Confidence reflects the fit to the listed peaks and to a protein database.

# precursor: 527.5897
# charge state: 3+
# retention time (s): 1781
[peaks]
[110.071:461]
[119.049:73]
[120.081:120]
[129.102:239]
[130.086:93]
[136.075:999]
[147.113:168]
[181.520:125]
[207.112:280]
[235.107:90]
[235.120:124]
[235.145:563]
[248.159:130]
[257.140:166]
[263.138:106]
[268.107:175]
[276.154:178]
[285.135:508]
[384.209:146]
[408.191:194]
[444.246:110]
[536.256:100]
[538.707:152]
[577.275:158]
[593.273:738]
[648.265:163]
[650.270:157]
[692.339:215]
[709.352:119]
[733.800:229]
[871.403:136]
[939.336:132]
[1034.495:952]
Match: YVFHPGSTVGQC(cam)TK (confident, 99%)
Calculated monoisotopic mass: 1579.7453 Da | Cleavages seen: 9 of 13 | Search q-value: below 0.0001 | From protein: Endonuclease IV APN (TGME49_288680, S8EZS4) | Protein's organism: Toxoplasma gondii | Measured neutral mass: 1579.747 Da
What each peak is: imm(Y) at 136.075, y10 at 1034.495, y5 at 593.273, a2 at 235.145, FH internal at 285.135, imm(H) at 110.071, y1-H2O at 129.102, y6 at 692.339, y3 at 408.191, y1 at 147.113, FH-CO internal at 257.140, y11-H2O++ at 577.275, b8-H2O at 871.403, y2 at 248.159, HP internal at 235.120, imm(F) at 120.081, y13++ at 709.352, b2 at 263.138, y4 at 536.256, y1-NH3 at 130.086

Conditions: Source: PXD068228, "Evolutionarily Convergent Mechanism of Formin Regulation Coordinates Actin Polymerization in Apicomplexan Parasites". Species sampled: Toxoplasma gondii ME49. Experimental condition: strain: ME49; extract: in-gel tryptic digest. The protease here was trypsin. These spectra were measured on Orbitrap Eclipse.